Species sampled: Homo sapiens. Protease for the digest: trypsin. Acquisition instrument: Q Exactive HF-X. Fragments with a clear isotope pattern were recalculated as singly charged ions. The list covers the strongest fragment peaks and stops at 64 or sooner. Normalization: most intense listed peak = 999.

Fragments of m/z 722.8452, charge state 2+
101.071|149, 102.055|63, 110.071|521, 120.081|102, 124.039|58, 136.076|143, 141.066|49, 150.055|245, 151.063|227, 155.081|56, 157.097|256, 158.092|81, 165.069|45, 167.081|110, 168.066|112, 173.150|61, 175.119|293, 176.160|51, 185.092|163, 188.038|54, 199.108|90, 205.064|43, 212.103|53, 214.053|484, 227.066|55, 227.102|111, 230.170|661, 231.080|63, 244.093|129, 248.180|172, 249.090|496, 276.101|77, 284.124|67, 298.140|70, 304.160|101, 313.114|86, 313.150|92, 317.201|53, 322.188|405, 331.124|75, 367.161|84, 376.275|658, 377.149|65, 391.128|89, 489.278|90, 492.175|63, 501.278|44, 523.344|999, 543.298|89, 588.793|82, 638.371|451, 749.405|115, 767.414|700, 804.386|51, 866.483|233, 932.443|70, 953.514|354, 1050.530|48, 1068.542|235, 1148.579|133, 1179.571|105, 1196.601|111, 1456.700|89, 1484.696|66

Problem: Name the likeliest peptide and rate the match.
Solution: TM[Oxidation]QDSVEDFK[TMT6plex]
How sure: 0.99

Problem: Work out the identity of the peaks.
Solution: y1 376.275 | y2 523.344 | y3 638.371 | y4 767.414 | y5 866.483 | y6 953.514 | y7 1068.542 | y8 1196.601 | b2 249.090 | b3 377.149 | b4 492.175 | y4-H2O 749.405 | y7-H2O 1050.530 | y8-NH3 1179.571 | b2-CH4SO 185.092 | b2-H2O 231.080 | b3-CH4SO 313.150 | QD internal 244.093 | M[Oxidation]Q internal 276.101 | QDS-H2O internal 313.114 | QDS internal 331.124 | M[Oxidation]QD internal 391.128 | Imm-Q 101.071 | Imm-E 102.055 | Imm-F 120.081 | tag ion 230.170

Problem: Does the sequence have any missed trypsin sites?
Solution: Count: 0.

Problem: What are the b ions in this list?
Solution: b2, b3 and b4.

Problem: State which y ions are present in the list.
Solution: y1, y2, y3, y4, y5, y6, y7 and y8.

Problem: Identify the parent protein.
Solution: Keratin, type II cytoskeletal 4 (KRT4, P19013), residues 215 to 224.